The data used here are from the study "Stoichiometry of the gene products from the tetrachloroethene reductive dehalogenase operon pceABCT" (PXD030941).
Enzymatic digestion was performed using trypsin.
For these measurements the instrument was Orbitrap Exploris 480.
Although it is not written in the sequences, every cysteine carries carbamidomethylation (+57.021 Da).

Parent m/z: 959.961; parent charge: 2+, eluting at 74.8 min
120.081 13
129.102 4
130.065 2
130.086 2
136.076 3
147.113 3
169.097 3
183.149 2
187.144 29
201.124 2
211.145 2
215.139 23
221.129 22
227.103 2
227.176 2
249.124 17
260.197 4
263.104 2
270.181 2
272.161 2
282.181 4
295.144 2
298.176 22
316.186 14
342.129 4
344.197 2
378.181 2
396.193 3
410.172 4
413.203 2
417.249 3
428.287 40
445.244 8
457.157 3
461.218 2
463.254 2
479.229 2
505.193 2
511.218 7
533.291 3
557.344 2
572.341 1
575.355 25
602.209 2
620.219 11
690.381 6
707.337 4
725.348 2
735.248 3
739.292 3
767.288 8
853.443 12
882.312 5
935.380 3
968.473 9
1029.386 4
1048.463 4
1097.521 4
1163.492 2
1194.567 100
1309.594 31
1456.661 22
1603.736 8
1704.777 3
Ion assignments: 147.113 -> y1 +K | 260.197 -> y2 +L | 428.287 -> y4 +PA | 575.355 -> y5 +F | 690.381 -> y6 +D | 853.443 -> y7 +Y | 968.473 -> y8 +D | 1097.521 -> y9 +E | 1194.567 -> y10 +P | 1309.594 -> y11 +D | 1456.661 -> y12 +F | 1603.736 -> y13 +F | 1704.777 -> y14 +T | 215.139 -> b2 +TL | 316.186 -> b3 +T | 463.254 -> b4 +F | 725.348 -> b6 +FD | 129.102 -> y1-H2O | 130.086 -> y1-NH3 | 298.176 -> b3-H2O | 445.244 -> b4-H2O | 707.337 -> b6-H2O | 1048.463 -> b9-H2O | 187.144 -> a2 | 169.097 -> int PA | 221.129 -> int TF-CO | 227.103 -> int PE | 249.124 -> int TF | 263.104 -> int FD | 282.181 -> int PAL | 295.144 -> int FF | 342.129 -> int DPE | 378.181 -> int TFF-H2O | 396.193 -> int TFF | 410.172 -> int FFD | 457.157 -> int DPED | 505.193 -> int PEDY | 511.218 -> int TFFD | 620.219 -> int PEDYD | 767.288 -> int PEDYDF | 120.081 -> imm F | 136.076 -> imm Y
Assignment: TLTFFDPEDYDFPALK [0.99]
Modified residues: none
Calculated monoisotopic mass: 1917.9036 Da
Bonds covered: 13 of 15
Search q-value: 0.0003